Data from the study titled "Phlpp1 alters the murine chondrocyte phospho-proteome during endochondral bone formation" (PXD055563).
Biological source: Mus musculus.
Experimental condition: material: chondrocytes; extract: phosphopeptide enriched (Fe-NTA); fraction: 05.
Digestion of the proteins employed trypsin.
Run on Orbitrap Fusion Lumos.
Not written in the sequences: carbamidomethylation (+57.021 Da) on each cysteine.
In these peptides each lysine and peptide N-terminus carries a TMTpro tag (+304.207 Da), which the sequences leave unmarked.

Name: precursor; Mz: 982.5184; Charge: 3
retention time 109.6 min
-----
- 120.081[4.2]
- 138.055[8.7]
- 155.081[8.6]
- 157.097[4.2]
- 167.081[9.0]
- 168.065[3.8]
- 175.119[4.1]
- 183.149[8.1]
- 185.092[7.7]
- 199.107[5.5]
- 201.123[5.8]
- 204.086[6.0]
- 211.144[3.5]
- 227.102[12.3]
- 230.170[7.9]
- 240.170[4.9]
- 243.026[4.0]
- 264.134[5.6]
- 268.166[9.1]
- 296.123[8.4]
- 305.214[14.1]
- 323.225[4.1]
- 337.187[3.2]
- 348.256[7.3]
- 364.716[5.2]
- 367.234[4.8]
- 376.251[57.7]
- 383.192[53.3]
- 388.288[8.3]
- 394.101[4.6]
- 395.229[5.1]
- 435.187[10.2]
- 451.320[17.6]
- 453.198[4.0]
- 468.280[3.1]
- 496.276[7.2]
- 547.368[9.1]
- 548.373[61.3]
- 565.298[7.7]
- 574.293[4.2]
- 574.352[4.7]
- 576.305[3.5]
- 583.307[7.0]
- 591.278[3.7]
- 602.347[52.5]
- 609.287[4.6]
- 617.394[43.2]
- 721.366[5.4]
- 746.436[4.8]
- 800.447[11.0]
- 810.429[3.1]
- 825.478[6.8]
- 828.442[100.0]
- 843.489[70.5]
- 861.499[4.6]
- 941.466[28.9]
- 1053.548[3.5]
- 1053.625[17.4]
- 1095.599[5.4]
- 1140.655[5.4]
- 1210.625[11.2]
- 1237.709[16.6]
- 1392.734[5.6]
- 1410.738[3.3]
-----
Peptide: APEPEPGLDLSLSPSPLPES[Phospho]PK
Estimated confidence: near certain
Theoretical neutral mass: 2944.5332 Da
Cleavages seen: 10 of 21
Precursor neutral mass: 2944.533 Da
Residues the ladder does not order: P2-E3, P4-E5, P6-L8, L10-S11, L12-S15, P16-L17, P18-S20
Ion assignments:
155.081 → int(PG)
157.097 → int(SP-CO)
167.081 → int(SP-H2O)
183.149 → int(PL-CO)
185.092 → int(SP)
199.107 → int(PE-CO)
201.123 → int(LS)
211.144 → int(PL)
227.102 → int(PE)
268.166 → int(PGL)
305.214 → intact tag
348.256 → a1
376.251 → b1
383.192 → int(PGLD)
394.101 → int(PES[Phospho])
395.229 → int(PSPL)
451.320 → y1
453.198 → int(PEPE)
496.276 → int(PGLDL)
548.373 → y2
574.352 → a3
576.305 → y7++
583.307 → int(PGLDLS)
602.347 → b3
609.287 → int(PEPGLD)
617.394 → y3-H3PO4
746.436 → y4-H3PO4
800.447 → a5
810.429 → b5-H2O
828.442 → b5
843.489 → y5-H3PO4
941.466 → y5
1053.625 → y7-H3PO4
1095.599 → b8
1140.655 → y8-H3PO4
1210.625 → b9
1237.709 → y9-H3PO4
1392.734 → b11-H2O
1410.738 → b11